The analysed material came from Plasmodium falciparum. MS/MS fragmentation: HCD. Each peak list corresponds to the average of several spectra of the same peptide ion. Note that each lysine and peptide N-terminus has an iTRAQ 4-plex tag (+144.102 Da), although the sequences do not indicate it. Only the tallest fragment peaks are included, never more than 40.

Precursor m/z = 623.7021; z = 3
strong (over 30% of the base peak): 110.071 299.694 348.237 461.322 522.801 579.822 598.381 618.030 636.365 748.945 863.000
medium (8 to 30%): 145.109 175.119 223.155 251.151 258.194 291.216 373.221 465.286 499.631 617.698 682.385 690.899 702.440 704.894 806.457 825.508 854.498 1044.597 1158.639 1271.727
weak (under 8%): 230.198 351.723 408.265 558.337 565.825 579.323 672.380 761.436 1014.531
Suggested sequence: IDGKLNDNLHLGK
Chance of being right: 99%
Modified residues: only the fixed ones
Monoisotopic mass: 1868.0845 Da
Source protein: Merozoite surface protein 1 (MSP1, Q8I0U8)
Position in protein: 1178-1190
Protein's organism: Plasmodium falciparum
Annotation: 291.216 y1 +K; 348.237 y2 +G; 461.322 y3 +L; 598.381 y4 +H; 299.694 y4++; 825.508 y6 +NL; 748.945 y11++; 499.631 y11+++; 806.457 y12++ +D; 258.194 b1 +I; 373.221 b2 +D; 702.440 b4 +GK; 351.723 b4++; 408.265 b5++ +L; 465.286 b6++ +N; 1044.597 b7 +D; 522.801 b7++; 1158.639 b8 +N; 579.822 b8++; 1271.727 b9 +L; 636.365 b9++; 704.894 b10++ +H; 761.436 b11++ +L; 230.198 a1; 617.698 p-H2O+++; 618.030 p-NH3+++; 223.155 int LH-CO; 251.151 int LH; 558.337 int DGKL; 110.071 imm(H); 145.109 tag ion